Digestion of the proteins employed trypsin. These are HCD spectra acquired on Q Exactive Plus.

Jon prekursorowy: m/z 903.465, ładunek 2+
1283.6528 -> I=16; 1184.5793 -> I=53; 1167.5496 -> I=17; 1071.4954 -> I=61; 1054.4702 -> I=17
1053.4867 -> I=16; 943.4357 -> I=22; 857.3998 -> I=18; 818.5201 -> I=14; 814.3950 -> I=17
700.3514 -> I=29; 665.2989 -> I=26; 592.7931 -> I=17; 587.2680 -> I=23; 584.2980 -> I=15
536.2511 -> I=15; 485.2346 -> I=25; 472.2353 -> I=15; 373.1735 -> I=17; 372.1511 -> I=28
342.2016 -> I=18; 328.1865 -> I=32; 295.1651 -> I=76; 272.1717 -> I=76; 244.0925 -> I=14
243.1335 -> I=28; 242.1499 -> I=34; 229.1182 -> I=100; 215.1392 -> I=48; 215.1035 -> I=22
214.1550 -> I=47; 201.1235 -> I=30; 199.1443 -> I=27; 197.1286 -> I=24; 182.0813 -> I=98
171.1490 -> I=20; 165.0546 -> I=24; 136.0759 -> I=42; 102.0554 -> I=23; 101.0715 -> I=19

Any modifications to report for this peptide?
No reportable modification.

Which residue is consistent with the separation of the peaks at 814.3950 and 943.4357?
The peaks are 129.0407 apart, matching glutamate (E) with residue mass 129.0426.

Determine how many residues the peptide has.
Its length is 16 residues.

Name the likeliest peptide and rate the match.
VDLGSDINEQLVVELY (secure, 99%)

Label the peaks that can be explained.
{"y1 +Y": 182.0813, "y2 +L": 295.1651, "b2 +VD": 215.1035, "b3 +L": 328.1865, "b5 +GS": 472.2353, "b6 +D": 587.2680, "b7 +I": 700.3514, "b8 +N": 814.3950, "b9 +E": 943.4357, "b10 +Q": 1071.4954, "b11 +L": 1184.5793, "b12 +V": 1283.6528, "b10-H2O": 1053.4867, "b10-NH3": 1054.4702, "b11-NH3": 1167.5496, "int(VV-CO)": 171.1490, "int(VV)": 199.1443, "int(DL-CO)": 201.1235, "int(QL-CO)": 214.1550, "int(EL-CO)": 215.1392, "int(DL)": 229.1182, "int(QL)": 242.1499, "int(EL)": 243.1335, "int(NE)": 244.0925, "int(VEL)": 342.2016, "int(NEQ)": 372.1511, "int(DLGS)": 373.1735, "int(INEQ)": 485.2346, "immonium Q": 101.0715, "immonium E": 102.0554, "immonium Y": 136.0759}

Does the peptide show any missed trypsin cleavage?
No.

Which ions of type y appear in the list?
y1 and y2.

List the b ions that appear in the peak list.
b2, b3, b5, b6, b7, b8, b9, b10, b11 and b12.